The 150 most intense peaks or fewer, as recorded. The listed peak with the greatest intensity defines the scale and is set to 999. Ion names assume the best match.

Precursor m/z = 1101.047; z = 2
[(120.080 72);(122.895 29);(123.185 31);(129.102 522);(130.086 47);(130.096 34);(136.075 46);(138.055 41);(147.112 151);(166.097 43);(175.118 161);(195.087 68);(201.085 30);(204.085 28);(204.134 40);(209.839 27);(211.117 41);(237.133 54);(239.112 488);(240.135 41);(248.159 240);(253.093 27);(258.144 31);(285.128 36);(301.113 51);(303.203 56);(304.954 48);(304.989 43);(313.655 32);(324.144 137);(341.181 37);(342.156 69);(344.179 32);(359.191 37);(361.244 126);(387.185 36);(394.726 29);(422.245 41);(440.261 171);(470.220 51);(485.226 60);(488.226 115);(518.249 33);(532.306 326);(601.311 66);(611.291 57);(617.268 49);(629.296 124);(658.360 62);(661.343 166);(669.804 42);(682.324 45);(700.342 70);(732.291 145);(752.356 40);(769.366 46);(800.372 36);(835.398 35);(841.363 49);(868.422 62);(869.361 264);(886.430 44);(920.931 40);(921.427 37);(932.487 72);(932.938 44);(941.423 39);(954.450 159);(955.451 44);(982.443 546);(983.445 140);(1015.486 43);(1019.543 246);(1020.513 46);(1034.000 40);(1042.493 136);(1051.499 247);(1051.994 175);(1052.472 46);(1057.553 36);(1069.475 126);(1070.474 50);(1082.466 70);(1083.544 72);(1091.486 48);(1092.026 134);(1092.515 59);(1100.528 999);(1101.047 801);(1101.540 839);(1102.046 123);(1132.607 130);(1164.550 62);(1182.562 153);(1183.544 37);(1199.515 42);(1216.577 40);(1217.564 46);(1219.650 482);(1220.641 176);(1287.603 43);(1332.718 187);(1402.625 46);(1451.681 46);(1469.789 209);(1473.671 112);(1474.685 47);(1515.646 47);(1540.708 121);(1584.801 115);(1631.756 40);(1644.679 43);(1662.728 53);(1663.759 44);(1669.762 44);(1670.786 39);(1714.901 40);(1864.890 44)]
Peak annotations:
y1-H2O: 129.102
y1-NH3: 130.086
y1: 147.112
internal AE: 201.085
internal EK-H2O: 240.135
y2: 248.159
internal DH: 253.093
internal EK: 258.144
internal EGN: 301.113
b3-H2O: 341.181
b3: 359.191
y3: 361.244
internal EKE: 387.185
b4-H2O: 470.220
b4: 488.226
y5: 532.306
y12-H2O^2+: 601.311
b5: 617.268
y13-NH3^2+: 658.360
y6: 661.343
b12-H2O^2+: 669.804
b6: 732.291
b15^2+: 835.398
a7: 841.363
b7: 869.361
b17^2+: 920.931
b17^2+ M+1: 921.427
y9: 932.487
a8: 954.450
a8 M+1: 955.451
b8: 982.443
b8 M+1: 983.445
y10: 1019.543
b9-NH3: 1052.472
b9: 1069.475
b9 M+1: 1070.474
p-H2O^2+: 1092.026
p^2+: 1101.047
p^2+ M+1: 1101.540
p^2+ M+2: 1102.046
y11: 1132.607
b10-H2O: 1164.550
b10: 1182.562
y12: 1219.650
y13: 1332.718
b13-H2O: 1451.681
y14: 1469.789
y15: 1584.801
b15: 1669.762
Potential peptides:
1. TEKEEDHISISSLAEGNITK: 0.99
Chemical formula: C92H153N25O37 | Theoretical neutral mass: 2200.0859 Da | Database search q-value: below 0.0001 | From protein: X-ray repair cross-complementing protein 5 (Xrcc5, P27641) | Protein positions: 570-589 | Organism: Mus musculus

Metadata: Organism: Mus musculus. Experimental condition: material: male germ cells; fraction: fraction 1. The digest was prepared with trypsin. Mass spectrometer: Q Exactive HF. Fragmentation method: HCD.